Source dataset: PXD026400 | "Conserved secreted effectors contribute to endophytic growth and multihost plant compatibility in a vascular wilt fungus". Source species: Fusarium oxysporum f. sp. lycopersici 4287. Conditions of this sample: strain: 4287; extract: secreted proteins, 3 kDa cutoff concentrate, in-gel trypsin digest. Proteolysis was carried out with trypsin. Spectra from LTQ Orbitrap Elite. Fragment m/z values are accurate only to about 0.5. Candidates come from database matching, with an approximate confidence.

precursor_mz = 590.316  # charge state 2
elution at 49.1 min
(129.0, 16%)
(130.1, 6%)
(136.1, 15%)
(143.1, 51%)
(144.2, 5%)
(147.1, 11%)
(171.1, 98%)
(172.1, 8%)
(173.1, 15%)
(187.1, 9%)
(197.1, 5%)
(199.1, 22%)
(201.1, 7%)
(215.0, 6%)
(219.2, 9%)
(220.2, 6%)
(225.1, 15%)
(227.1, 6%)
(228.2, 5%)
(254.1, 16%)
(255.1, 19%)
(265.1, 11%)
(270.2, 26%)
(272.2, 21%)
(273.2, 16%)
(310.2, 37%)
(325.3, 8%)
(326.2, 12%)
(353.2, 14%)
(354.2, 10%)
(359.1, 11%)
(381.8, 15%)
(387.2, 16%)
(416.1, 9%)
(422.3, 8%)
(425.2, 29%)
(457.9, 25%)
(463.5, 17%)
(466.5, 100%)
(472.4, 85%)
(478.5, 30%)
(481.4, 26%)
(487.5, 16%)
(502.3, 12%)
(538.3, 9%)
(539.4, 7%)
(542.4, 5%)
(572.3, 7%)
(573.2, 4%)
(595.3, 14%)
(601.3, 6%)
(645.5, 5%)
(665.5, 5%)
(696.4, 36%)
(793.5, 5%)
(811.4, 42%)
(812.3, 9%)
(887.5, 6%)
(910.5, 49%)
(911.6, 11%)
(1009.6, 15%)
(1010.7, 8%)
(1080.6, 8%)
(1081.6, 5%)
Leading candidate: VAVVDTGIDYK (99%)
Mods: none
Chemical formula: C53H86N12O18
Calculated monoisotopic mass: 1178.6183 Da
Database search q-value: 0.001
Measured neutral mass: 1178.617 Da
Fragment annotation: y1-H2O+ at 129.0; immonium Y at 136.1; a2+ at 143.1; y1+ at 147.1; b2+ at 171.1; b3+ at 270.2; y2+ at 310.2; y3+ at 425.2; y4+ at 538.3; y5+ at 595.3; y6+ at 696.4; y7-H2O+ at 793.5; y7+ at 811.4; y7+ 13C at 812.3; y8+ at 910.5; y8+ 13C at 911.6; y9+ at 1009.6; y9+ 13C at 1010.7; y10+ at 1080.6; y10+ 13C at 1081.6